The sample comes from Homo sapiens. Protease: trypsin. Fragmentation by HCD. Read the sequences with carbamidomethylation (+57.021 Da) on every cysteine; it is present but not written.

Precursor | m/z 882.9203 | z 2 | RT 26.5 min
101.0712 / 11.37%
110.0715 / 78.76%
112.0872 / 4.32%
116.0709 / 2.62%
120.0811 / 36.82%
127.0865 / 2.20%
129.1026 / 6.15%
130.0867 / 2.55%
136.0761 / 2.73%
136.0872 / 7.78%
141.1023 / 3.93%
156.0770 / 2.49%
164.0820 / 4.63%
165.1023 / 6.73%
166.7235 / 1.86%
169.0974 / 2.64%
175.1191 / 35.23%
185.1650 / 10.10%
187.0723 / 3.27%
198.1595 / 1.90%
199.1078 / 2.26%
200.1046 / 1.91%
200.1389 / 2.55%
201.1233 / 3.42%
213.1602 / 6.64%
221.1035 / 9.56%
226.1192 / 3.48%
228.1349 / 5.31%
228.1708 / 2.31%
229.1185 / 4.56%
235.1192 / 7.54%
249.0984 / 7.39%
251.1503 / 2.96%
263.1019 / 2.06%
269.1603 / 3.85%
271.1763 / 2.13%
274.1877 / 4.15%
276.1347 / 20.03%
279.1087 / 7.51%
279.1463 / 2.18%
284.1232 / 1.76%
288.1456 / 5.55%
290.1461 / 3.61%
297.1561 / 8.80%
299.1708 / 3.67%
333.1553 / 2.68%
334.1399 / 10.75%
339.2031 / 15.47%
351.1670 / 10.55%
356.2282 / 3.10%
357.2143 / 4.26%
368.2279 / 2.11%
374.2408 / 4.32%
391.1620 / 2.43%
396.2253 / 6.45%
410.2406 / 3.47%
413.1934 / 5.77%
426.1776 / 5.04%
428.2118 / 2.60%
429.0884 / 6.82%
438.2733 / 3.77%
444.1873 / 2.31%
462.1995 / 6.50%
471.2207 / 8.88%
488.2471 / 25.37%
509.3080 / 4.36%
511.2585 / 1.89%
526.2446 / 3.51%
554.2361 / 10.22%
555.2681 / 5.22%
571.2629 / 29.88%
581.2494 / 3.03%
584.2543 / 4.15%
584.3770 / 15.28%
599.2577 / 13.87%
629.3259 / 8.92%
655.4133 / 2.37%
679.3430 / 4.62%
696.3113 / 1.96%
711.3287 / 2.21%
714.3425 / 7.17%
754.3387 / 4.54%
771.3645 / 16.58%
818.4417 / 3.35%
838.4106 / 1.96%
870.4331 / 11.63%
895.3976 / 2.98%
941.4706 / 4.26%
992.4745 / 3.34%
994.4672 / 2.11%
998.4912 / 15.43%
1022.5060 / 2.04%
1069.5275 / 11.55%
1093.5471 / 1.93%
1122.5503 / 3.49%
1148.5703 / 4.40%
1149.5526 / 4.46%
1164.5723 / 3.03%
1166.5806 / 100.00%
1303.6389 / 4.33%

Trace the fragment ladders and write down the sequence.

Taking the precursor at m/z 882.9203 with its charge of 2+, we get a neutral mass of 1763.826 Da.

Reading from the C-terminal end, the y series starts at water plus a proton (19.018):
y1 175.1191: +156.1013 = R
y2 290.1461: +115.0270 = D
y4 488.2471: +198.1010 = possibly P + T
y6 714.3425: +226.0954 = possibly E + P
y7 771.3645: +57.0220 = G
y8 870.4331: +99.0686 = V
y9 941.4706: +71.0375 = A
y10 998.4912: +57.0206 = G
y11 1069.5275: +71.0363 = A
y12 1166.5806: +97.0531 = P
y13 1303.6389: +137.0583 = H
End of the y ladder to MH+: 461.19 = an unread stretch

In the b series, reading runs from the N-terminus and begins at a proton (1.007):
b(n) 187.0723: +186.0650 = possibly W, or A + D, or E + G
b(n) 334.1399: +147.0676 = F
b(n) 462.1995: +128.0596 = Q
b(n) 599.2577: +137.0582 = H
b(n) 696.3113: +97.0536 = P
b(n) 994.4672: +298.1559 = an unread stretch

Combined: [186.0650 Da]FQHPAGAVG[226.0954 Da][198.1010 Da]DR. These steps give only the mass of each gap.

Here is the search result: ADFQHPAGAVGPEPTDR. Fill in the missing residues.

186.0650 = AD (calculated 186.064)
226.0954 = PE (calculated 226.095)
198.1010 = PT (calculated 198.100)
Its calculated mass is 1763.823 Da, and the precursor gives 1763.826.

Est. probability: 0.99
Peak identities: immonium Q (101.07), immonium H (110.07), immonium R-NH3 (112.09), immonium F (120.08), int PA-CO (141.10), int PA (169.10), y1 (175.12), b2 (187.07), int PT (199.11), int AGA (200.10), int PAG (226.12), int GAV (228.13), int HP (235.12), int DF (263.10), int FQ (276.13), int GPE (284.12), y2 (290.15), int PAGA (297.16), int AGAV (299.17), b3 (334.14), int DFQ (391.16), int PAGAV (396.23), int FQH (413.19), b4-H2O (444.19), b4 (462.20), y4-NH3 (471.22), y4 (488.25), a5 (571.26), b5-H2O (581.25), b5 (599.26), b6 (696.31), y6 (714.34), y7-NH3 (754.34), y7 (771.36), y8 (870.43), y9 (941.47), b10 (994.47), y10 (998.49), y11 (1069.53), y12-NH3 (1149.55), y12 (1166.58), y13 (1303.64)